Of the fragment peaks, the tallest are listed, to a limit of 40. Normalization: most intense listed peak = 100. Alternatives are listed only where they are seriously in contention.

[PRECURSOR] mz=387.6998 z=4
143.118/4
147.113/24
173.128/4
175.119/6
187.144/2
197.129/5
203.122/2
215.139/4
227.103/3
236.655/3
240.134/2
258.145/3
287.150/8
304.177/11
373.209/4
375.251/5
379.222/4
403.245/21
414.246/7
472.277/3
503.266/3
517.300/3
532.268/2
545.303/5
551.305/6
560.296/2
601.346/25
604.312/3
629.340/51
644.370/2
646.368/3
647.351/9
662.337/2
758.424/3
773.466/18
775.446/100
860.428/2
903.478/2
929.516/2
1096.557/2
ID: NISHHVVDRPMDK, strong
Modifications: none
Formula: C65H106N22O20S
Theoretical neutral mass: 1546.7674 Da
Share of listed intensity explained: 7%
Backbone bonds with an ion: 3 of 12
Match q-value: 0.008
Source protein: Pescadillo homolog (lpd-7, Q95Y89)
Species: Caenorhabditis elegans
Fragment matches:
143.118/4 "unknown"
147.113/24 "y1"
173.128/4 "unknown"
175.119/6 "unknown"
187.144/2 "unknown"
197.129/5 "unknown"
203.122/2 "unknown"
215.139/4 "unknown"
227.103/3 "unknown"
236.655/3 "unknown"
240.134/2 "unknown"
258.145/3 "unknown"
287.150/8 "unknown"
304.177/11 "unknown"
373.209/4 "unknown"
375.251/5 "unknown"
379.222/4 "unknown"
403.245/21 "unknown"
414.246/7 "unknown"
472.277/3 "unknown"
503.266/3 "unknown"
517.300/3 "unknown"
532.268/2 "unknown"
545.303/5 "unknown"
551.305/6 "unknown"
560.296/2 "unknown"
601.346/25 "unknown"
604.312/3 "unknown"
629.340/51 "unknown"
644.370/2 "unknown"
646.368/3 "unknown"
647.351/9 "unknown"
662.337/2 "unknown"
758.424/3 "unknown"
773.466/18 "unknown"
775.446/100 "unknown"
860.428/2 "y7"
903.478/2 "unknown"
929.516/2 "unknown"
1096.557/2 "y9"

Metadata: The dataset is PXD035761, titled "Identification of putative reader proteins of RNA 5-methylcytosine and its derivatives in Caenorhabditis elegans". The sample comes from Caenorhabditis elegans. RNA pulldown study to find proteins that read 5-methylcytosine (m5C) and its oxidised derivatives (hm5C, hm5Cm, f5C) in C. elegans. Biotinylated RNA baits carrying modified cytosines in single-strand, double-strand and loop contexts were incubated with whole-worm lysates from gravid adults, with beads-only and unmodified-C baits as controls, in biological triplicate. Digest: trypsin. Mass spectrometer: Q Exactive. Fragment peaks have been charge-reduced to 1+ wherever their charge could be determined.